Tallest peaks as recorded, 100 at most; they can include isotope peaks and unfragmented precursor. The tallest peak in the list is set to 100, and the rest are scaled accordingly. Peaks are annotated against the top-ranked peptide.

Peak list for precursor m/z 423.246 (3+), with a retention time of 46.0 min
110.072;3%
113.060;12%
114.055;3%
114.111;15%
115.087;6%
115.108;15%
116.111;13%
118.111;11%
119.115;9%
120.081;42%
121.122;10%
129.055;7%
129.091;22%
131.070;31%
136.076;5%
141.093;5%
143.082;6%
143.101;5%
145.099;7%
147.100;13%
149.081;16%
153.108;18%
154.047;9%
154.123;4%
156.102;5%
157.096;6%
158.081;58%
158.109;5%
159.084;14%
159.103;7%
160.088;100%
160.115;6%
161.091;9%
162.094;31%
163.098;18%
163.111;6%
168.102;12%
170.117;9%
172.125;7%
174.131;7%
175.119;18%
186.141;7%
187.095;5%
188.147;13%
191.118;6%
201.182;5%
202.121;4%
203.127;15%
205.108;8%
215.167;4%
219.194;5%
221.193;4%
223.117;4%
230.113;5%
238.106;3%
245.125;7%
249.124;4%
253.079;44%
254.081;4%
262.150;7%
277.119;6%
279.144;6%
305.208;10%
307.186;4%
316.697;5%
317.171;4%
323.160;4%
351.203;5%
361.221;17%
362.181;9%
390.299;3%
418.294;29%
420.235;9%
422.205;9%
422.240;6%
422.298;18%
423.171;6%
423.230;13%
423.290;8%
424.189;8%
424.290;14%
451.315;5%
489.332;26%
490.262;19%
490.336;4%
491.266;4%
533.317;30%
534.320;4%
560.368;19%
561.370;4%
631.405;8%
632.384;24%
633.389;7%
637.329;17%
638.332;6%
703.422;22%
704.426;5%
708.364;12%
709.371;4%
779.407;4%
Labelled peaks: tag reporter 114.111, tag reporter 115.108, tag reporter 116.111, tag reporter 118.111, tag reporter 119.115, tag reporter 121.122, y1 175.119, y2-NH3 245.125, y2 262.150, y3 361.221, a1 390.299, b1 418.294, b2 489.332, y4 490.262, b2 iso1 490.336, y4 iso1 491.266, b3 560.368, b3 iso1 561.370, b4 631.405, y5 637.329, y5 iso1 638.332, y6 708.364, y6 iso1 709.371, y7 779.407
Best match: (itraq8)-LAAAFEVSR
Conf.: very strong
Intensity explained: 24%
Backbone bonds with an ion: 8 of 8
Protein match: Trifunctional enzyme subunit beta, mitochondrial (C7M84_022086, A0A423U7W2)
Location: 224-232

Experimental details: The origin of the sample is Penaeus vannamei. Sample conditions: material: hepatopancreas; treatment: white spot syndrome virus infection; time: 12 h post infection. The proteins were cleaved with trypsin. Instrument of acquisition: Q Exactive HF.